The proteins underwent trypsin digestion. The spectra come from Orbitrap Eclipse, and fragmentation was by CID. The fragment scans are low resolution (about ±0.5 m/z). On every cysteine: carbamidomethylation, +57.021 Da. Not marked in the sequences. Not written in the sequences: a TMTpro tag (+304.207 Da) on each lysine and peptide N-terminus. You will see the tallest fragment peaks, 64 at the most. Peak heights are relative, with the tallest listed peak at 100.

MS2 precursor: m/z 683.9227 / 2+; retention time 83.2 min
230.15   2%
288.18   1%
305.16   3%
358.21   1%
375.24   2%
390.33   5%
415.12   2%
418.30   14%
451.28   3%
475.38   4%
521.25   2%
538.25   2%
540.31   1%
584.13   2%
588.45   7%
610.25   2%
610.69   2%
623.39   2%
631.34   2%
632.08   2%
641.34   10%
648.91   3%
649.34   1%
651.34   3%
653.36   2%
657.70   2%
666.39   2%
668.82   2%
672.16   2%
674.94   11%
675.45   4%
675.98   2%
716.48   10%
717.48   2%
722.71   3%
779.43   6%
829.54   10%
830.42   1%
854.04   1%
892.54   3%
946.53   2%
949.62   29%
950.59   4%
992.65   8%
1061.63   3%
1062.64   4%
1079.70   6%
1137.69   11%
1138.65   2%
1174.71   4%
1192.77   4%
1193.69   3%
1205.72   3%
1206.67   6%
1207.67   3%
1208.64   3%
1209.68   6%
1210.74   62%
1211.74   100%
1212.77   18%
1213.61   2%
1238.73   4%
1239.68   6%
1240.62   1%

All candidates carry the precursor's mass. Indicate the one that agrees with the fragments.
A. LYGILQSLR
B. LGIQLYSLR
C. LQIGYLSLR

B; LGIQLYSLR. Matches among the b and y ions: 8 for A, 16 for B and 10 for C.

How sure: very strong, 99%
Fragment ions: {"y3+": 375.24, "b1+": 418.30, "b2+": 475.38, "y4-NH3+": 521.25, "y4+": 538.25, "b3+": 588.45, "y5+": 651.34, "precursor-H2O++": 674.94, "b4+": 716.48, "b4+ 13C": 717.48, "y6+": 779.43, "b5+": 829.54, "b5+ 13C": 830.42, "y7+": 892.54, "y8+": 949.62, "y8+ 13C": 950.59, "b6+": 992.65, "b7-H2O+": 1061.63, "b7-NH3+": 1062.64, "b7+": 1079.70, "b8-H2O+": 1174.71, "b8+": 1192.77, "b8+ 13C": 1193.69}